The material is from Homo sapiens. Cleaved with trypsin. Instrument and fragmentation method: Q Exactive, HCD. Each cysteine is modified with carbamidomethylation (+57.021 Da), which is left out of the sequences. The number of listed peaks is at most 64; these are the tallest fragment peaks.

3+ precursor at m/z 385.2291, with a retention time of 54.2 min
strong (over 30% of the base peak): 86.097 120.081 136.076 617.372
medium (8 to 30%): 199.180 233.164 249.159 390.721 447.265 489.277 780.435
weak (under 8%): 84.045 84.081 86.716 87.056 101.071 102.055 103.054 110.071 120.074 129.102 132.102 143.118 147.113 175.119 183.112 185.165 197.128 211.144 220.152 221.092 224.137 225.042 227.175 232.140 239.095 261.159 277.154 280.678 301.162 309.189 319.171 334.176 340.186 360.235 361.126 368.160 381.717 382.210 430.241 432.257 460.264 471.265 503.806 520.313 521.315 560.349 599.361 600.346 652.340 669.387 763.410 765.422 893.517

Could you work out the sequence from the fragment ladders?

Precursor: m/z 385.2291; charge: 3+; neutral mass: 1152.665 Da.

Reading from the C-terminal end, the y series starts at water plus a proton (19.018):
y1 147.113: +128.095 = K
y3 360.235: +213.122 = a gap consistent with G + R, or N + V
y4 447.265: +87.030 = S
y5 560.349: +113.084 = L/I
y6 617.372: +57.023 = G
y7 780.435: +163.063 = Y
y8 893.517: +113.082 = L/I
The whole peptide (MH+) lies 260.16 above the last y ion, matching a gap consistent with F + L/I

Combined: [260.16 Da]LYGLS[213.122 Da]K. These steps give only the mass of each gap. Each L may be isoleucine.

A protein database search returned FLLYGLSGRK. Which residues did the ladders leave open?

260.16 = FL (calculated 260.152)
213.122 = GR (calculated 213.123)
The whole peptide comes to 1152.666 Da, against 1152.665 measured.

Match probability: 99%
What each peak is: y1 at 147.113 | y3 at 360.235 | y4 at 447.265 | y4^2+ at 224.137 | y5 at 560.349 | y5^2+ at 280.678 | y6 at 617.372 | y6^2+ at 309.189 | y7 at 780.435 | y7^2+ at 390.721 | y8 at 893.517 | y9^2+ at 503.806 | b2 at 261.159 | y1-18 at 129.102 | y4-17 at 430.241 | y6-18 at 599.361 | y6-17 at 600.346 | y7-17 at 763.410 | y7-18^2+ at 381.717 | y7-17^2+ at 382.210 | a2 at 233.164 | int(LL-28) at 199.180 | int(YG) at 221.092 | int(LL) at 227.175 | int(LY-28) at 249.159 | int(LY) at 277.154 | int(SGR) at 301.162 | int(LYG) at 334.176 | immonium K-17 at 84.081 | immonium L/I at 86.097 | immonium F at 120.081 | immonium Y at 136.076